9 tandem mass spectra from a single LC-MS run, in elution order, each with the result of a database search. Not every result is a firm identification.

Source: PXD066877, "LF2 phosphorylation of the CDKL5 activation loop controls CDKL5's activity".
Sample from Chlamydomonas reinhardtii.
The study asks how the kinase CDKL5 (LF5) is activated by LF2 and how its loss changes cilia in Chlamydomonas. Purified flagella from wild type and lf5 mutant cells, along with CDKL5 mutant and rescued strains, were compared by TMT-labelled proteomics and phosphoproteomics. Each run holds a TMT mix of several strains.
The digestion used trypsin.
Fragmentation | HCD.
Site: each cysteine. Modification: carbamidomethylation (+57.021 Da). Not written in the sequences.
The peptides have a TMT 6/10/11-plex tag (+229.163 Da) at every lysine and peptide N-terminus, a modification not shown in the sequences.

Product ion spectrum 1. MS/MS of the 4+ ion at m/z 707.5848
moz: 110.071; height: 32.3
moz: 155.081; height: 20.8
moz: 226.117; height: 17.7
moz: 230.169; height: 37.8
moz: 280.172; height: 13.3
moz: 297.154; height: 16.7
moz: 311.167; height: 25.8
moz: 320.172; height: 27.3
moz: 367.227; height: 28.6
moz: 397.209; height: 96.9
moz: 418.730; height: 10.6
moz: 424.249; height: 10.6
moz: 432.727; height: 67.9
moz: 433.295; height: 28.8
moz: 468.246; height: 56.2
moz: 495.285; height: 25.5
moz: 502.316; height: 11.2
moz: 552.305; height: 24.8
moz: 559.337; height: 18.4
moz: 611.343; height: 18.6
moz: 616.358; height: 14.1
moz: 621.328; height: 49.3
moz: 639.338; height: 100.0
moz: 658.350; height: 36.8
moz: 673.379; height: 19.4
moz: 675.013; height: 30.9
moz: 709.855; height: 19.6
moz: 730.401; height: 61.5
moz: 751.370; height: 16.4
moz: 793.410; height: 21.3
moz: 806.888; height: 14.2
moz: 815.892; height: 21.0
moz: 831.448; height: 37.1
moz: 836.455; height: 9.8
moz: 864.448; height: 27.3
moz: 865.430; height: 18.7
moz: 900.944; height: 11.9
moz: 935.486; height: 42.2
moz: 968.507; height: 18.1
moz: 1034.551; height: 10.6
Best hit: HGAGSPGAAVEM[Oxidation]GHQQHTGGGGS[Phospho]GK selected as M+1 (99%)
Observed mass: 2826.310 Da (M+1 peak)
Residues whose order the peaks leave open: P6-G7, E11-S23, G24-K25
Peak identities: 110.071 = H immonium | 155.081 = PG internal | 226.117 = PGA internal | 230.169 = whole tag | 280.172 = y_4-H3PO4++ | 297.154 = PGAA internal | 311.167 = b_5-H2O++ | 320.172 = b_5++ | 367.227 = b_1+ | 397.209 = b_7++ | 424.249 = b_2+ | 432.727 = b_8++ | 433.295 = y_2+ | 468.246 = b_9++ | 495.285 = b_3+ | 502.316 = y_3-H3PO4+ | 552.305 = b_4+ | 559.337 = y_4-H3PO4+ | 611.343 = a_5+ | 616.358 = y_5-H3PO4+ | 621.328 = b_5-H2O+ | 639.338 = b_5+ | 673.379 = y_6-H3PO4+ | 709.855 = y_13-H3PO4++ | 730.401 = y_7-H3PO4+ | 793.410 = b_7+ | 831.448 = y_8-H3PO4+ | 836.455 = a_8+ | 864.448 = b_8+ | 935.486 = b_9+ | 968.507 = y_9-H3PO4+ | 1034.551 = b_10+

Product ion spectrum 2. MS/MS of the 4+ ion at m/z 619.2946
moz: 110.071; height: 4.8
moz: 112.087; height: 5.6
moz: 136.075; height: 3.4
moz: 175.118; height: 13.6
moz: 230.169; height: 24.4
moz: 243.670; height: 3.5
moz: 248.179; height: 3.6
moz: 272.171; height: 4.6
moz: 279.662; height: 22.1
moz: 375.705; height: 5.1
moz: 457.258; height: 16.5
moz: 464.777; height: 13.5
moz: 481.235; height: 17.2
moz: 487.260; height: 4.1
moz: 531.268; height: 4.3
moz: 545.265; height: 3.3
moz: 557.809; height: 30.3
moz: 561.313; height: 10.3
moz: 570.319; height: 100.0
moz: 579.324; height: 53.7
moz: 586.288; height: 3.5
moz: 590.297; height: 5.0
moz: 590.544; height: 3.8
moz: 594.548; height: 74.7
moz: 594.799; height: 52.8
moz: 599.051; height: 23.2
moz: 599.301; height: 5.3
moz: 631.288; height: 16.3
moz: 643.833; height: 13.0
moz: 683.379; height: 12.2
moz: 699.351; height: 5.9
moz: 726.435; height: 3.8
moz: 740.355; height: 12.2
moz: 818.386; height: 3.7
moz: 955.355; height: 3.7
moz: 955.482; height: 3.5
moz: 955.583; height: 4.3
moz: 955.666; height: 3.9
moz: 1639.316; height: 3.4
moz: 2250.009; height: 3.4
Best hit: RGDGYGGS[Phospho]QGDGEGQGGKPR selected as M+1 (90%)
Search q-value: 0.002
Observed mass: 2473.149 Da (M+1 peak)
Residues whose order the peaks leave open: R1-D3, G4-Q9, G10-D11, G12-E13, G14-K18
Peak identities: 112.087 = R-NH3 immonium | 136.075 = Y immonium | 175.118 = y_1+ | 230.169 = whole tag | 272.171 = y_2+ | 279.662 = b_3++ | 464.777 = y_7++ | 481.235 = b_8-H3PO4++ | 545.265 = b_9-H3PO4++ | 557.809 = y_9++ | 594.548 = parent-H3PO4++++ | 594.799 = parent-H3PO4++++ isotope | 631.288 = b_11-H3PO4++ | 643.833 = y_11++ | 699.351 = y_12-NH3++ | 726.435 = y_5-NH3+

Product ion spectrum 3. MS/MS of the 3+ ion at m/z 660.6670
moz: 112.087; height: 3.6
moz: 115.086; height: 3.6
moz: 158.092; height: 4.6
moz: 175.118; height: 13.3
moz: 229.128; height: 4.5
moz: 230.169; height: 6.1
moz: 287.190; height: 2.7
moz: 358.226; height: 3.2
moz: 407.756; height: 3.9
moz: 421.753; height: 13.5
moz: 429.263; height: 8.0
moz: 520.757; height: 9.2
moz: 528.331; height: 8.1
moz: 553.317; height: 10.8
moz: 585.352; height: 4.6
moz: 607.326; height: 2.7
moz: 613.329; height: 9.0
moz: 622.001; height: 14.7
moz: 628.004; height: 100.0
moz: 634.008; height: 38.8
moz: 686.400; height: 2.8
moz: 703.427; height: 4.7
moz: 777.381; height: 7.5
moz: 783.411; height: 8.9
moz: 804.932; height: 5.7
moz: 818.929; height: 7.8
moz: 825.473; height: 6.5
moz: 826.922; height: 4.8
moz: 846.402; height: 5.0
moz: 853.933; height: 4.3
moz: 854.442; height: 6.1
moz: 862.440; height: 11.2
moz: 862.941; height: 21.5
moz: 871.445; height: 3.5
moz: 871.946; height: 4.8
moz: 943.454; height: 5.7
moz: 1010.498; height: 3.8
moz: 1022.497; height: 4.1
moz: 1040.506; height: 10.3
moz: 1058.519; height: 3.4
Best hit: GAAVGTRPPS[Phospho]GTTSGGAAR (98%)
Observed mass: 1978.979 Da
Residues whose order the peaks leave open: P8-S10, G11-A18
Peak identities: 112.087 = R-NH3 immonium | 158.092 = y_1-NH3+ | 175.118 = y_1+ | 229.128 = y_2-NH3+ | 230.169 = whole tag | 287.190 = b_1+ | 358.226 = b_2+ | 421.753 = b_7++ | 429.263 = b_3+ | 520.757 = y_12-H3PO4++ | 528.331 = b_4+ | 553.317 = b_10-H3PO4++ | 585.352 = b_5+ | 628.004 = parent-H3PO4+++ | 686.400 = b_6+ | 777.381 = y_9+ | 783.411 = b_16-H3PO4++ | 818.929 = b_17-H3PO4++ | 825.473 = b_7-NH3+ | 846.402 = y_10-H3PO4+ | 854.442 = b_18-H3PO4++ | 943.454 = y_11-H3PO4+ | 1040.506 = y_12-H3PO4+

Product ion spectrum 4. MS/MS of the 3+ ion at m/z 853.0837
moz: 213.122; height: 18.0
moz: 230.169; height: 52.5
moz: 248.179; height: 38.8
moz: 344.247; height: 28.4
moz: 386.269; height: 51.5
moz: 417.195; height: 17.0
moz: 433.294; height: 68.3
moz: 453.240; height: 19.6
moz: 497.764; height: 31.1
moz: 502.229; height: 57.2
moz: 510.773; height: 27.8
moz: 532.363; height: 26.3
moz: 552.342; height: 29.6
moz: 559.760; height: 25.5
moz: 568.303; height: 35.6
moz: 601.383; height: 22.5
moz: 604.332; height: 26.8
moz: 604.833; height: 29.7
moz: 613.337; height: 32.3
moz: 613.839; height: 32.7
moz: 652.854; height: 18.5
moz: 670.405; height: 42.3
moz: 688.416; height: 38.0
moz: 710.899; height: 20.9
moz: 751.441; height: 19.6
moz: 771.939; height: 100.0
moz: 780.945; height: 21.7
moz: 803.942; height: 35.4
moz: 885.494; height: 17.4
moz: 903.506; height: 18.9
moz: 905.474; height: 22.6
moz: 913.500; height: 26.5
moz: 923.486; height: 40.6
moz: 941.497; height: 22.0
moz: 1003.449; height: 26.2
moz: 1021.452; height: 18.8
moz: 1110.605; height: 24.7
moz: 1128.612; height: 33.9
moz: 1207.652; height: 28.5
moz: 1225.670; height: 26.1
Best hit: RPSGSGST[Phospho]PPPPQSQSS[Phospho]VGK selected as M+1 (40%); alternatively RPS[Phospho]GSGSTPPPPQSQSS[Phospho]VGK selected as M+1 (10%); alternatively RPSGSGS[Phospho]TPPPPQSQSS[Phospho]VGK selected as M+1 (10%); alternatively RPSGS[Phospho]GSTPPPPQSQSS[Phospho]VGK selected as M+1 (5%)
The site of the modification is ambiguous.
Observed mass: 2556.229 Da (M+1 peak)
Peak identities under the best match: 230.169 = whole tag | 386.269 = b_1+ | 433.294 = y_2+ | 532.363 = y_3+ | 552.342 = b_3-H2O+ | 559.760 = b_9-H2O++ | 568.303 = b_10-H3PO4++ | 601.383 = y_4-H3PO4+ | 613.337 = y_10-H3PO4++ | 613.839 = y_10-H3PO4++ isotope | 688.416 = y_5-H3PO4+ | 903.506 = y_7-H3PO4+ | 941.497 = b_8-H3PO4+ | 1021.452 = b_8-H2O+ | 1128.612 = y_9-H3PO4+ | 1225.670 = y_10-H3PO4+

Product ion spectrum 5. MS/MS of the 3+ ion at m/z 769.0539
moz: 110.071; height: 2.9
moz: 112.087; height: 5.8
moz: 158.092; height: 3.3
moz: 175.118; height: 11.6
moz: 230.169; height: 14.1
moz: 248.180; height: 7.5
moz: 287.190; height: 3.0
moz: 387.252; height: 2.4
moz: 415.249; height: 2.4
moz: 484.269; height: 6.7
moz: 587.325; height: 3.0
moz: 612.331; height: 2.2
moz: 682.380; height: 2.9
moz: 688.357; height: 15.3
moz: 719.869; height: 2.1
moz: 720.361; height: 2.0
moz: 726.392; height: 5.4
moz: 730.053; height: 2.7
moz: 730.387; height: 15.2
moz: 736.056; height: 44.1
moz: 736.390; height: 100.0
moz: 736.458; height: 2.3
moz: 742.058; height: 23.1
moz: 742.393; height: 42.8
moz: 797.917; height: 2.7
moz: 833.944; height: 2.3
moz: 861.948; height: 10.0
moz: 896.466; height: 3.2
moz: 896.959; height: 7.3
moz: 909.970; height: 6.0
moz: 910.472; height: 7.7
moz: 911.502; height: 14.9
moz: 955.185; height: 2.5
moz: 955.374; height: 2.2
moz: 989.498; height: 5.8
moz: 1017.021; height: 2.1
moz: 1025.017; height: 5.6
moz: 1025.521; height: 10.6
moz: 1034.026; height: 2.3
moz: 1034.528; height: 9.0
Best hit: GQS[Phospho]GAGSSAGPARPGAVAGAVGGR selected as M+1 (90%)
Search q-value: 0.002
Observed mass: 2304.140 Da (M+1 peak)
Residues whose order the peaks leave open: G4-A5, G6-S8, A9-R13, P14-V17, A18-G23
Peak identities: 112.087 = R-NH3 immonium | 158.092 = y_1-NH3+ | 175.118 = y_1+ | 230.169 = whole tag | 287.190 = b_1+ | 387.252 = a_2+ | 415.249 = b_2+ | 484.269 = b_3-H3PO4+ | 587.325 = y_7+ | 612.331 = b_5-H3PO4+ | 682.380 = y_16++ | 736.056 = parent-H3PO4+++ | 736.390 = parent-H3PO4+++ isotope | 797.917 = y_19++ | 861.948 = y_21++ | 896.466 = y_22-H3PO4++ | 909.970 = b_20-H3PO4++ | 910.472 = b_20-H3PO4++ isotope | 911.502 = y_11+

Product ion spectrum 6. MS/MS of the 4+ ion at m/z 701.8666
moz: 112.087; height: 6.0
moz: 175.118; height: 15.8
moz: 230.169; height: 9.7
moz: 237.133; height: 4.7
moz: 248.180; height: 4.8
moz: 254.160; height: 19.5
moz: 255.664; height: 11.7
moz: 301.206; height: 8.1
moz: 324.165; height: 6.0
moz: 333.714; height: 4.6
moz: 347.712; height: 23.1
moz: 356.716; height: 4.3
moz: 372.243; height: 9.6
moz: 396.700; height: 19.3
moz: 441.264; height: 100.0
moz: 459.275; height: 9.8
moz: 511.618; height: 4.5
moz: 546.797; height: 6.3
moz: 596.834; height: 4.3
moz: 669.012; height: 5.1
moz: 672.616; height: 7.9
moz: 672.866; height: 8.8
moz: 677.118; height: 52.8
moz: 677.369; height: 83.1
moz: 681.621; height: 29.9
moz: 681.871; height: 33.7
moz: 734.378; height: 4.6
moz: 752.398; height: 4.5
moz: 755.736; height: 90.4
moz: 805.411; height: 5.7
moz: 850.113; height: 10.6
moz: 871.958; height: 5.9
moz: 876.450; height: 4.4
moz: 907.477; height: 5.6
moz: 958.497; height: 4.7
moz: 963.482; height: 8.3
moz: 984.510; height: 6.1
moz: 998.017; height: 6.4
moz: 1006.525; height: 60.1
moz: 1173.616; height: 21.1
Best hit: AAS[Phospho]PRPTASAAPSRPLSAATTAASQR selected as M+1 (99%)
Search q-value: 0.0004
Observed mass: 2803.437 Da (M+1 peak)
Residues whose order the peaks leave open: P4-R5, P6-T7, S9-R14, P15-L16, T20-Q25
Peak identities: 112.087 = R-NH3 immonium | 175.118 = y_1+ | 230.169 = whole tag | 254.160 = PR internal | 301.206 = b_1+ | 347.712 = b_5-H3PO4++ | 372.243 = b_2+ | 396.700 = b_5++ | 441.264 = b_3-H3PO4+ | 596.834 = b_11-H3PO4++ | 677.118 = parent-H3PO4++++ | 677.369 = parent-H3PO4++++ isotope | 734.378 = y_7+ | 755.736 = y_23+++ | 805.411 = y_8+ | 871.958 = y_18++ | 876.450 = y_9+ | 907.477 = y_19++ | 963.482 = y_10+ | 998.017 = y_21-NH3++ | 1006.525 = y_21++ | 1173.616 = y_12+

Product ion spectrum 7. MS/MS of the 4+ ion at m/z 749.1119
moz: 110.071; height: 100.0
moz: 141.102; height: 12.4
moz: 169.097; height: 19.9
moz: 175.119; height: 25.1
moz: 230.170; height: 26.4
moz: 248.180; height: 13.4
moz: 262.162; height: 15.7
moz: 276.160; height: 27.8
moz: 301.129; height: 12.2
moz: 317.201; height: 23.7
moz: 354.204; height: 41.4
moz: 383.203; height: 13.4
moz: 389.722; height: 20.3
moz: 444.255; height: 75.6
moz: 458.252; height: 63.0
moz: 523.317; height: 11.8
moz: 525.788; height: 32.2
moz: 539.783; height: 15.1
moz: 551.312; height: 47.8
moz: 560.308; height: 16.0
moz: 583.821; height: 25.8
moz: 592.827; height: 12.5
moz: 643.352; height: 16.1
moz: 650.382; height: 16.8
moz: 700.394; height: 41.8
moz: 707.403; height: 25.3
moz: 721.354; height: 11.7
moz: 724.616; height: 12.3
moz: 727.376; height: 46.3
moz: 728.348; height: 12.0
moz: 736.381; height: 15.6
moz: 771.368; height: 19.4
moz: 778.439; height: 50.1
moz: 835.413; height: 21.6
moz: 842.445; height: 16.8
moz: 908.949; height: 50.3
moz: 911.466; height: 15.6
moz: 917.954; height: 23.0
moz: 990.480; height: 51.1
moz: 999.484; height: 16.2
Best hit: SPHVGAHYFTDSAEVRS[Phospho]QAGSVGPAR selected as M+1 (95%)
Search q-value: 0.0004
Observed mass: 2992.418 Da (M+1 peak)
Residues whose order the peaks leave open: P2-H3, F9-D11, S12-S17, Q18-A19, G20-A25
Peak identities: 110.071 = H immonium | 141.102 = PA-CO internal | 169.097 = PA internal | 175.119 = y_1+ | 230.170 = whole tag | 276.160 = b_3++ | 301.129 = HY internal | 317.201 = b_1+ | 354.204 = b_5++ | 383.203 = y_4-NH3+ | 389.722 = b_6++ | 458.252 = b_7++ | 523.317 = a_3+ | 539.783 = b_8++ | 551.312 = b_3+ | 583.821 = y_12-H3PO4++ | 643.352 = y_7+ | 650.382 = b_4+ | 707.403 = b_5+ | 721.354 = b_11++ | 727.376 = y_15-H3PO4++ | 778.439 = b_6+ | 835.413 = y_17-H3PO4++ | 842.445 = y_9+ | 908.949 = y_18-H3PO4++ | 911.466 = y_10-H3PO4+ | 990.480 = y_19-H3PO4++

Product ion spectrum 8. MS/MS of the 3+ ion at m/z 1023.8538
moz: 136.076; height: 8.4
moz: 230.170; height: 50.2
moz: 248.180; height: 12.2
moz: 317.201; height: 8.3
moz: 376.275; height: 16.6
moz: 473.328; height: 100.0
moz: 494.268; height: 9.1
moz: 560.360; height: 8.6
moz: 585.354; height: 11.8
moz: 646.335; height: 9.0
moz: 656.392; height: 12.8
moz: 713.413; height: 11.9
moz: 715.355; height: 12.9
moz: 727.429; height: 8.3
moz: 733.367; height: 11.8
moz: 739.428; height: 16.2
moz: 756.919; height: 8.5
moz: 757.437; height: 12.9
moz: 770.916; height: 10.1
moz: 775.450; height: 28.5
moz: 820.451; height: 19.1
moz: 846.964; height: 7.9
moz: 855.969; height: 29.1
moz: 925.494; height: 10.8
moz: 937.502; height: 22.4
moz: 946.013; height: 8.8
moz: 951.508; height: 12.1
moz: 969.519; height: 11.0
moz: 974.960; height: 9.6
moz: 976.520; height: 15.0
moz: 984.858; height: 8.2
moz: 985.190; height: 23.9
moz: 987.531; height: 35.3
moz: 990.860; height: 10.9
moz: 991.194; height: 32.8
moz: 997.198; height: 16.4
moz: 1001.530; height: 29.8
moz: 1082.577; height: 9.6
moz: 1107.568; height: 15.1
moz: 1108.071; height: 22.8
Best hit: SSNQSPLRPGSSLVAYQPN[Deamidated]GGT[Phospho]SPK selected as M+1 (90%)
Observed mass: 3068.540 Da (M+1 peak)
Residues whose order the peaks leave open: S2-Q4, P6-L13, P18-N19, G20-T22
Peak identities: 136.076 = Y immonium | 230.170 = whole tag | 317.201 = b_1+ | 376.275 = y_1+ | 473.328 = y_2+ | 560.360 = y_3+ | 646.335 = b_4+ | 715.355 = b_5-H2O+ | 733.367 = b_5+ | 757.437 = y_6-H3PO4+ | 770.916 = b_13++ | 820.451 = b_14++ | 846.964 = b_15-H2O++ | 855.969 = b_15++ | 925.494 = b_7-H2O+ | 937.502 = b_16++ | 969.519 = y_8-H3PO4+ | 990.860 = parent-H3PO4+++ | 991.194 = parent-H3PO4+++ isotope | 1001.530 = b_17++ | 1082.577 = b_8-NH3+ | 1107.568 = b_19++ | 1108.071 = b_19++ isotope

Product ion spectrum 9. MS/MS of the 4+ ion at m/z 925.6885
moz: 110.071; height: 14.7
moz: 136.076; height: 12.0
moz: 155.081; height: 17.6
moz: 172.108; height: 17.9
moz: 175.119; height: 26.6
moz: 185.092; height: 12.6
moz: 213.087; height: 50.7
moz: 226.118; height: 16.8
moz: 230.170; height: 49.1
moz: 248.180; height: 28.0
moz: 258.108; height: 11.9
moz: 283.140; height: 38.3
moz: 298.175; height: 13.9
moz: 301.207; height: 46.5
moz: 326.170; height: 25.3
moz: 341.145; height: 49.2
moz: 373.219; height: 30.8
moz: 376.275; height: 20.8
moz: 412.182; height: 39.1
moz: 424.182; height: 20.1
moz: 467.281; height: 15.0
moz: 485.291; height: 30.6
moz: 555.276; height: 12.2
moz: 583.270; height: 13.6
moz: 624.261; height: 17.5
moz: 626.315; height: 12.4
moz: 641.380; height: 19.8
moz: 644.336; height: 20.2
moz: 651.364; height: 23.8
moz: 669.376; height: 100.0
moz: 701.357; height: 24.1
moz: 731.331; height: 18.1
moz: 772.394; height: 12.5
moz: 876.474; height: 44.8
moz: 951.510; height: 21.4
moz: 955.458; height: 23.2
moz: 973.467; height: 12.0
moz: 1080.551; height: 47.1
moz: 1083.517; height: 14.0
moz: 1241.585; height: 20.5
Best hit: APSPSPGQEPDIAGEPGADTLAAGTGAGGS[Phospho]AGPSSPTR selected as M+2 (80%); alternatively APSPSPGQEPDIAGEPGADTLAAGT[Phospho]GAGGSAGPSSPTR selected as M+2 (10%)
The site of the modification is ambiguous.
Observed mass: 3698.725 Da (M+2 peak)
Peak identities under the best match: 155.081 = PG internal | 175.119 = y_1+ | 185.092 = PS internal | 213.087 = PD internal | 226.118 = PGA internal | 230.170 = whole tag | 258.108 = QE internal | 283.140 = PGQ internal | 301.207 = b_1+ | 326.170 = PDI internal | 341.145 = GEPG internal | 373.219 = y_3+ | 412.182 = PGQE internal | 467.281 = b_3-H2O+ | 485.291 = b_3+ | 555.276 = PGADTL internal | 583.270 = PDIAGE internal | 624.261 = PGQEPD internal | 641.380 = a_5+ | 644.336 = y_6+ | 651.364 = b_5-H2O+ | 669.376 = b_5+ | 701.357 = y_7+ | 772.394 = y_8+ | 951.510 = b_8+ | 955.458 = y_11-H3PO4+ | 1080.551 = b_9+ | 1083.517 = y_13-H3PO4+ | 1241.585 = y_15-H3PO4+